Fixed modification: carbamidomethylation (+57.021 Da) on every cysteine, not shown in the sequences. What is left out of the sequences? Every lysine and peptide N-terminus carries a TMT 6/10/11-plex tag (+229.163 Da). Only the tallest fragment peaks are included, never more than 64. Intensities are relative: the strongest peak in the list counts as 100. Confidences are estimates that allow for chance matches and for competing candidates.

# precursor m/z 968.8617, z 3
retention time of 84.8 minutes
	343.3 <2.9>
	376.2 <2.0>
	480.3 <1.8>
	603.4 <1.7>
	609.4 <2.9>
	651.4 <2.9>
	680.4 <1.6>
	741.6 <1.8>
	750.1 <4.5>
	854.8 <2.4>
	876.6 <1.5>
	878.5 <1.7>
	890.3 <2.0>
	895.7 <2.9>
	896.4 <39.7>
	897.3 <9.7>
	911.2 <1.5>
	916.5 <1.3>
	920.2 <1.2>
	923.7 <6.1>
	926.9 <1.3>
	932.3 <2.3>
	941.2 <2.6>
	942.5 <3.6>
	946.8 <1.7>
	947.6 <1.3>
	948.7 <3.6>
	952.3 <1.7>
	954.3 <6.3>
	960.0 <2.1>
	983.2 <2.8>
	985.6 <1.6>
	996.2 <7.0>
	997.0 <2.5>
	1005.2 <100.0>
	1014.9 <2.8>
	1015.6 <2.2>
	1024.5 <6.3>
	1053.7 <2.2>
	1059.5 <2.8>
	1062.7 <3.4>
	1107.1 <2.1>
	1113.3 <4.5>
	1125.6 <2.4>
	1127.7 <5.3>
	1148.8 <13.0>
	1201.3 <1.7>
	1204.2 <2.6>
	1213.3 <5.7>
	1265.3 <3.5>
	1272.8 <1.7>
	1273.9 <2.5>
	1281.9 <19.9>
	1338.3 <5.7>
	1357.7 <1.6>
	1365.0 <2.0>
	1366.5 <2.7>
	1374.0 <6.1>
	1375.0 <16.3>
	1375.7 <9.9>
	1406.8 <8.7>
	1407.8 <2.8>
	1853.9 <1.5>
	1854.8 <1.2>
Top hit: LHEATDYPWRPALTPFEFQK
Probability correct: 0.99
Modifications: only the fixed ones | Calculated monoisotopic mass: 2903.5376 Da | Error: +8.8 ppm | Backbone bonds with an ion: 12 of 19 | Stretches of unproven order: P8-R10, P11-L13, P15-E17, F18-Q19
Marked peaks: 343.3 b(1); 480.3 b(2); 609.4 b(3); 651.4 y(3); 680.4 b(4); 750.1 b(10)++; 854.8 y(19)+++; 890.3 b(13)++; 896.4 b(6); 897.3 b(6) M+1; 923.7 y(13)++; 941.2 b(14)++; 996.2 y(14)-H2O++; 1005.2 y(14)++; 1024.5 y(6); 1053.7 y(15)-H2O++; 1059.5 b(7); 1062.7 y(15)++; 1113.3 y(16)++; 1125.6 y(7); 1127.7 b(17)++; 1148.8 y(17)++; 1204.2 y(18)-H2O++; 1213.3 y(18)++; 1265.3 b(19)++; 1281.9 y(19)++; 1406.8 y(10); 1407.8 y(10) M+1

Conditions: The analysed material came from Homo sapiens. Proteomic profiling of formalin-fixed paraffin-embedded tumour specimens from 321 soft tissue sarcoma patients across 11 histological subtypes, to find molecular subgroups and prognostic signatures. Samples were multiplexed with TMT 11-plex alongside a pooled reference channel and fractionated, so each run holds a mix of patients. The sample: material: formalin-fixed paraffin-embedded tumour tissue; clinical group: soft tissue sarcoma; mixed: 10 sarcoma patient samples plus pooled reference; fraction: high-pH fraction 04. Proteins were proteolysed with trypsin. Run on Orbitrap Fusion Lumos, fragmented with CID. Expect fragment mass errors of up to 0.5 m/z.